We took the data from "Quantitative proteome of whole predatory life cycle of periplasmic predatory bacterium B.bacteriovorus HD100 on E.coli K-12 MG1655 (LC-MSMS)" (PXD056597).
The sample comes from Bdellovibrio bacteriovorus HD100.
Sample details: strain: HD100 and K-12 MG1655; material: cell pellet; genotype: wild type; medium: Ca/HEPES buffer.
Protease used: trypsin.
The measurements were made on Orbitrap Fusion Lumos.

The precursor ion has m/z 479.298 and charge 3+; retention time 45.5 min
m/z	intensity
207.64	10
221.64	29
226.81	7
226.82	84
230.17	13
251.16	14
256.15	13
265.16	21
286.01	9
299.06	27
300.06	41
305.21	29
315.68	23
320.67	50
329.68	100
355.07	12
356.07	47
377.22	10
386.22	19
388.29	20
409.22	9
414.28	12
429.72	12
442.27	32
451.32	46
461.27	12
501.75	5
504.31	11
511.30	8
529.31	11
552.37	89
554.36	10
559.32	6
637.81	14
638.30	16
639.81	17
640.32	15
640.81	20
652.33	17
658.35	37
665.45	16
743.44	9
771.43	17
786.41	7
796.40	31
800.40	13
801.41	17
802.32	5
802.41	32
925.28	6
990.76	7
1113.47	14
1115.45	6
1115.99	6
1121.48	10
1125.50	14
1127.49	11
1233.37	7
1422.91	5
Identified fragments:
b(1)^2+	221.64
b(2)-H2O^2+	256.15
b(2)^2+	265.16
intact tag	305.21
b(3)-H2O^2+	320.67
b(3)^2+	329.68
b(4)-H2O^2+	377.22
b(4)^2+	386.22
a(1)	414.28
b(1)	442.27
y(1)	451.32
b(2)-H2O	511.30
b(2)	529.31
y(2)	552.37
b(3)	658.35
y(3)	665.45
a(4)	743.44
b(4)	771.43
Leading candidate: [+304.2071]-HSELITK[+304.2071] (confidence 99%)
Modifications: a TMTpro tag on the N-terminus and a TMTpro tag on K7
Elemental formula: C52[13C]14H112N12[15N]4O18
Calculated monoisotopic mass: 1434.8692 Da
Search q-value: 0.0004
Measured neutral mass: 1434.872 Da
Order not fixed by the main ion series: none